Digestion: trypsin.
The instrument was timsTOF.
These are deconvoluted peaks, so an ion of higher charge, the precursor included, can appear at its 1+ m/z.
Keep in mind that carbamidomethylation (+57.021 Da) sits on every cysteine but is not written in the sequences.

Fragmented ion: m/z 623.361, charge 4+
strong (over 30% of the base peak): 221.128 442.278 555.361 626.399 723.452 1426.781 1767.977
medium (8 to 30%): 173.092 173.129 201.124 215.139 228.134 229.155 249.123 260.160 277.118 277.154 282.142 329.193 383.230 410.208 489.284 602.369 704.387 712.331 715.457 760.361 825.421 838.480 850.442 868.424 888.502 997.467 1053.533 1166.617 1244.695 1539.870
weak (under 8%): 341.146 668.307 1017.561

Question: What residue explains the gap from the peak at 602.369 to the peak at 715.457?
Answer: Observed 113.088, residue mass 113.084, matched to leucine or isoleucine (L/I).

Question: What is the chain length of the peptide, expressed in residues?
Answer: Number of residues: 23.

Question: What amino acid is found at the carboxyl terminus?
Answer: Glycine (G).

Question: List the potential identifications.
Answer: KNVFIIGATNRPDIIDPAILRPG 99%

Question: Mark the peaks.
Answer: 173.092 = y2; 329.193 = y3; 442.278 = y4; 489.284 = b4; 555.361 = y5; 602.369 = b5; 626.399 = y6; 715.457 = b6; 723.452 = y7; 838.480 = y8; 1426.781 = b13; 1539.870 = b14; 1767.977 = b16

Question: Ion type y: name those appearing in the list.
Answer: y2, y3, y4, y5, y6, y7 and y8.